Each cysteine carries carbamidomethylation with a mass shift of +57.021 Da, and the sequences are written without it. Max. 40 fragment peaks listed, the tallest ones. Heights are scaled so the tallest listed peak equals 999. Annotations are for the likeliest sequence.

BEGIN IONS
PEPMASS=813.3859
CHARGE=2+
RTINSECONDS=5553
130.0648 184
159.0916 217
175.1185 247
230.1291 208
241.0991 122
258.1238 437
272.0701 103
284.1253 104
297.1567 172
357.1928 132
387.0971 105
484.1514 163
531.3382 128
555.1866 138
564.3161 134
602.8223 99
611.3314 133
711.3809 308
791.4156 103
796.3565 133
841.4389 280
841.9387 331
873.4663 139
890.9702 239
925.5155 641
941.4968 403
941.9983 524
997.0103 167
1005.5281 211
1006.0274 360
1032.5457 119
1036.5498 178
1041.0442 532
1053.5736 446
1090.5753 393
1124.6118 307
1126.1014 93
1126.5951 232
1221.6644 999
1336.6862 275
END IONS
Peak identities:
y1 +R	175.1185
y4 +FLE	564.3161
y5 +F	711.3809
y7 +LT	925.5155
y8 +Q	1053.5736
y9 +A	1124.6118
y10 +P	1221.6644
y10²⁺	611.3314
y11 +D	1336.6862
y8-NH3	1036.5498
y10-NH3²⁺	602.8223
b2-H2O	272.0701
b3-H2O	387.0971
b4-H2O	484.1514
b5-H2O	555.1866
int. DPA	284.1253
int. PAQ	297.1567
Putative IDs:
1. ECDPAQLTFFLER (confidence 99%)
PTMs: only the fixed ones
Formula: C72H108N18O23S
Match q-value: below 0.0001
Protein match: Myosin G (TGME49_314780, A0A125YV37)
Neutral mass: 1624.757 Da
Stretches of unproven order: E1-C2, L7-T8, F10-E12

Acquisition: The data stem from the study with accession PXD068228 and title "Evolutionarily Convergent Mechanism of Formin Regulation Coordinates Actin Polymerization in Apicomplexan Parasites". Derived from Toxoplasma gondii ME49. The sample: strain: ME49; extract: in-gel tryptic digest. Peptides were produced with trypsin as the protease. Spectrometer: Orbitrap Eclipse.